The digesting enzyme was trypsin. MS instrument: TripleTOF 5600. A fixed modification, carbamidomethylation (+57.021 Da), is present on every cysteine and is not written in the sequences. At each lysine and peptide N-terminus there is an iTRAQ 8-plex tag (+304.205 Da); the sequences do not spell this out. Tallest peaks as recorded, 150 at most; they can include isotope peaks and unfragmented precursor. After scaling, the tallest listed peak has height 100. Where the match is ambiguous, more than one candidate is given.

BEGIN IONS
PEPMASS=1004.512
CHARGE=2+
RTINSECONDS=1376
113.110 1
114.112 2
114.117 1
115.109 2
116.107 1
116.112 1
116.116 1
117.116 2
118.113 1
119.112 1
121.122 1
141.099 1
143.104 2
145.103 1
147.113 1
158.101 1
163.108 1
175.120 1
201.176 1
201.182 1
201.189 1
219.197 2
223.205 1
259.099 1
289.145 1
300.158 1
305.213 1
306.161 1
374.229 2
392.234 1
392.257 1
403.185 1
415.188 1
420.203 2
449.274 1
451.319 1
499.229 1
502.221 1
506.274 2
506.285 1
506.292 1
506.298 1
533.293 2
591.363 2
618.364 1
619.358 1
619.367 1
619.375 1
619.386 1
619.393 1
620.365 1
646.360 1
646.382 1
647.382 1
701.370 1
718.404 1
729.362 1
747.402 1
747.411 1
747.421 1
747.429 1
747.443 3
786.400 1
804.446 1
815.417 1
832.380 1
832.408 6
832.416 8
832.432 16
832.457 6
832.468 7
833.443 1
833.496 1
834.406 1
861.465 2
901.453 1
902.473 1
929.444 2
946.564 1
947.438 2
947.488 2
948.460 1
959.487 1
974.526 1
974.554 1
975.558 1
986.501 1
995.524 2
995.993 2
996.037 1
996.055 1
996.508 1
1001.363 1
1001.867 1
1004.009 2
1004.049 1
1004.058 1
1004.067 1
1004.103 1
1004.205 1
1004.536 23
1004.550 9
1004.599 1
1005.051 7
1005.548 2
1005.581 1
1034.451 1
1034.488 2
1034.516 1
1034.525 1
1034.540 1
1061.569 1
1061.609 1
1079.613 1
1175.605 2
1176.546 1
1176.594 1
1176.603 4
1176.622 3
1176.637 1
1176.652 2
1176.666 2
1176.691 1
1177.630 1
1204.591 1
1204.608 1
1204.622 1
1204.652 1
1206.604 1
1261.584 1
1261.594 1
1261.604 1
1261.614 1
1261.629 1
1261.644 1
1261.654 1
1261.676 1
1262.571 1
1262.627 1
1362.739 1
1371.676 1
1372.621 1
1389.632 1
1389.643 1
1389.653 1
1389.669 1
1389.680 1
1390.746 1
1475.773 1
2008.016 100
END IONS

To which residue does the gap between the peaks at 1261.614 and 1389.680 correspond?
Taking the difference yields 128.066, in agreement with glutamine (Q), residue mass 128.059.

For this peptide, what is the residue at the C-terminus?
R (arginine).

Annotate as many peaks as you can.
175.120 is y1; 306.161 is y2; 420.203 is y3; 533.293 is y4; 646.360 is y5; 832.432 is y7; 947.438 is y8; 1034.488 is y9; 1204.591 is y11; 1261.614 is y12; 1389.680 is y13; 392.234 is b1; 449.274 is b2; 506.292 is b3; 619.367 is b4; 747.443 is b5; 804.446 is b6; 861.465 is b7; 974.526 is b8; 1061.609 is b9; 1176.622 is b10; 1475.773 is b13; 403.185 is y3-NH3; 815.417 is y7-NH3; 929.444 is y8-H2O; 1371.676 is y13-H2O; 1372.621 is y13-NH3; 946.564 is a8; 995.524 is precursor-H2O++; 995.993 is precursor-NH3++; 1004.536 is precursor++; 2008.016 is precursor; 300.158 is int(GEI); 415.188 is int(N[Deamidated]GEI); 305.213 is tag ion; 113.110 is reporter ion; 114.112 is reporter ion; 114.117 is reporter ion; 115.109 is reporter ion; 116.107 is reporter ion; 116.112 is reporter ion; 116.116 is reporter ion; 117.116 is reporter ion; 118.113 is reporter ion; 119.112 is reporter ion; 121.122 is reporter ion; 833.443 is y7 13C; 996.037 is precursor-H2O++ 13C; 996.508 is precursor-NH3++ 13C; 1005.051 is precursor++ 13C; 1005.548 is precursor++ 13C2

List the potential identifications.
{"SGGIQGGISN[Deamidated]GEIINMR": 0.99}

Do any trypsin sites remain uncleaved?
None present.